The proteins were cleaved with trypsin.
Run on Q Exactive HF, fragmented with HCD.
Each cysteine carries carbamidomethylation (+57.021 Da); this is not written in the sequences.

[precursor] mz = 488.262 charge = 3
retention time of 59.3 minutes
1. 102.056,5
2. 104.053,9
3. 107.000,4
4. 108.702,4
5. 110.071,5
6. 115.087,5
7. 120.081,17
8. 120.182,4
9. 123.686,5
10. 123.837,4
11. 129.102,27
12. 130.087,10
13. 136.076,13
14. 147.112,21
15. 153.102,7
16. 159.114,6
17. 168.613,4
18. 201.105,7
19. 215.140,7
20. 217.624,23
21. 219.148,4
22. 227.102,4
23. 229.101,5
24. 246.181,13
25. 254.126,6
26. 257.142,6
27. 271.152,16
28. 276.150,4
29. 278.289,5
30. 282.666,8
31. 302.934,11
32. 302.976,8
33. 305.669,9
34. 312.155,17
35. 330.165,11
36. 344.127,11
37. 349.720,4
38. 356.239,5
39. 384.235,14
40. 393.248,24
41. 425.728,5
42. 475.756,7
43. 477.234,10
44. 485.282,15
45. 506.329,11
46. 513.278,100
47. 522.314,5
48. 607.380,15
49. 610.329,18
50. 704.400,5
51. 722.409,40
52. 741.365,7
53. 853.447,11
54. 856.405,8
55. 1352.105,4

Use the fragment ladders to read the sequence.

For precursor m/z 488.262 and charge 3+: neutral mass 1461.764 Da.

y-ion ladder, read starting at the C-terminus, from H2O plus a proton (19.018):
y1 147.112: +128.094 = K
y2 246.181: +99.069 = V
y3 393.248: +147.067 = F
y4 506.329: +113.081 = L/I
y5 607.380: +101.051 = T
y6 722.409: +115.029 = D
y7 853.447: +131.038 = M
Delta (MH+ - last y): 609.32 = a gap, left open

b series, N-terminal residue first, counted from a proton (1.007):
b2 271.152: +270.145 = a gap that may be N + R (this step gives no order)
b3 384.235: +113.083 = L/I
b4 513.278: +129.043 = E
b5 610.329: +97.051 = P
b6 741.365: +131.036 = M
b7 856.405: +115.040 = D

Sequence with mass gaps: [270.145]LEPMDTLFVK. Each L may be isoleucine.

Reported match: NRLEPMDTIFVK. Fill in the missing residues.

Gap 270.145 -> NR (270.144)
Its calculated mass is 1461.765 Da, and the precursor gives 1461.764.

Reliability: 99%
Fragment matches: 513.278 -> b4; 722.409 -> y6; 129.102 -> y1-H2O; 393.248 -> y3; 147.112 -> y1; 610.329 -> b5; 312.155 -> int(DTI-H2O); 120.081 -> imm(F); 271.152 -> b2; 607.380 -> y5; 485.282 -> a4; 384.235 -> b3; 246.181 -> y2; 330.165 -> int(DTI); 853.447 -> y7; 506.329 -> y4; 344.127 -> int(PMD); 130.087 -> y1-NH3; 477.234 -> int(DTIF); 305.669 -> b5^2; 104.053 -> imm(M); 856.405 -> b7; 215.140 -> int(TI); 475.756 -> y8^2; 741.365 -> b6; 201.105 -> int(PM-CO); 254.126 -> b2-NH3; 257.142 -> b4^2; 704.400 -> y6-H2O; 229.101 -> int(PM); 102.056 -> imm(E); 356.239 -> a3; 227.102 -> int(EP)